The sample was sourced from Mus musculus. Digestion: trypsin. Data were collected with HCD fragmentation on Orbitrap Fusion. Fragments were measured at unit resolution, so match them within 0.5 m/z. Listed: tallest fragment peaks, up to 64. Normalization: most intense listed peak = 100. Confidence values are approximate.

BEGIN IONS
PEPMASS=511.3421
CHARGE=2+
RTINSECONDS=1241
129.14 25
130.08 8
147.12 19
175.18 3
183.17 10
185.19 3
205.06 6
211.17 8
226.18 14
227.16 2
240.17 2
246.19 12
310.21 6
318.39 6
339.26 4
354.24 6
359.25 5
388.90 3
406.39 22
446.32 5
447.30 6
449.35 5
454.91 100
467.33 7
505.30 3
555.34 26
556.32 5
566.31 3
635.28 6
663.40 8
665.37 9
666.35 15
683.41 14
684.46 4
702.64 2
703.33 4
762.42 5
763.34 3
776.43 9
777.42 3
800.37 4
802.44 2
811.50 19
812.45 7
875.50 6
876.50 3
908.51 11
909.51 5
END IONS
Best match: LPKQPVIVK [very high, 99%]
Mods: none; Elemental formula: C49H88N12O11; Error: +0.1 ppm; Bond coverage: 7 of 8; Source protein: Large ribosomal subunit protein uL15 (Rpl27a, P14115); Precursor neutral mass: 1020.670 Da
Labelled peaks: 129.14 (y1-H2O), 147.12 (y1), 183.17 (a2), 211.17 (b2), 246.19 (y2), 339.26 (b3), 359.25 (y3), 406.39 (y7++), 449.35 (b4-H2O), 454.91 (y8++), 467.33 (b4), 555.34 (y5), 556.32 (y5 iso1), 663.40 (b6), 665.37 (y6-H2O), 666.35 (y6-NH3), 683.41 (y6), 684.46 (y6 iso1), 776.43 (b7), 777.42 (b7 iso1), 811.50 (y7), 812.45 (y7 iso1), 875.50 (b8), 876.50 (b8 iso1), 908.51 (y8), 909.51 (y8 iso1)